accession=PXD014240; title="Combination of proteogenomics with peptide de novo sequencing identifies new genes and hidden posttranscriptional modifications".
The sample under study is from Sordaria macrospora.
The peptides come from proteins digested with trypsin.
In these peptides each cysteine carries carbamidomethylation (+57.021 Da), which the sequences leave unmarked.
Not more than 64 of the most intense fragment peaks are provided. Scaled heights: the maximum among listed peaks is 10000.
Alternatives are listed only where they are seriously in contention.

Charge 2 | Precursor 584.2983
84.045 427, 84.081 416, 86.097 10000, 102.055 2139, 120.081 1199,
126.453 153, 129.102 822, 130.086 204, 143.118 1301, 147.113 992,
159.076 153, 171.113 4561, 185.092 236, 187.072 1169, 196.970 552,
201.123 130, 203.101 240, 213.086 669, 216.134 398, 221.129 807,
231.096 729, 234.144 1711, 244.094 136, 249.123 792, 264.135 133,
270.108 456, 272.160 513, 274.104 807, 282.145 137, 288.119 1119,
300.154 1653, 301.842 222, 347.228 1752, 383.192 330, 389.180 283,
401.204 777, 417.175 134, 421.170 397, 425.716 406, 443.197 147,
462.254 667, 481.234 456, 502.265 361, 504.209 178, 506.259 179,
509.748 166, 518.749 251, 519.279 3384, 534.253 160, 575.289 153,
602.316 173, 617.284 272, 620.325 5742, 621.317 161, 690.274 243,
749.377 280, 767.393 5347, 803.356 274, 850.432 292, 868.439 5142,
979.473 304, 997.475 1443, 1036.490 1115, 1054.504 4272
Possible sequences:
* LGETFTGDLSK (prob. 99%)
Formula: C51H82N12O19
Calculated monoisotopic mass: 1166.5819 Da
Explained intensity: 94%
Bond coverage: 10 of 10
Taxon: Sordaria macrospora
Precursor neutral mass: 1166.582 Da
Fragment ions:
ion	m/z
immonium E-H2O	84.05
immonium K-NH3	84.08
immonium L/I	86.10
immonium E	102.06
immonium F	120.08
y1-H2O	129.10
y1-NH3	130.09
a2	143.12
y1	147.11
internal TG	159.08
b2	171.11
internal GE	187.07
internal LS	201.12
internal ET-CO	203.10
internal ET-H2O	213.09
y2-H2O	216.13
internal TF-CO	221.13
internal ET	231.10
y2	234.14
internal TF	249.12
internal GET-H2O	270.11
a3	272.16
internal TGD	274.10
b3-H2O	282.15
internal GET	288.12
b3	300.15
y3	347.23
b4-H2O	383.19
b4	401.20
internal FTGD	421.17
y8-H2O²⁺	425.72
y4	462.25
y10-H2O²⁺	518.75
y5	519.28
precursor-H2O²⁺	575.29
y6-H2O	602.32
y6	620.33
y7-H2O	749.38
y7	767.39
b8-H2O	803.36
y8-H2O	850.43
y8	868.44
y9-H2O	979.47
y9	997.48
y10-H2O	1036.49
y10	1054.50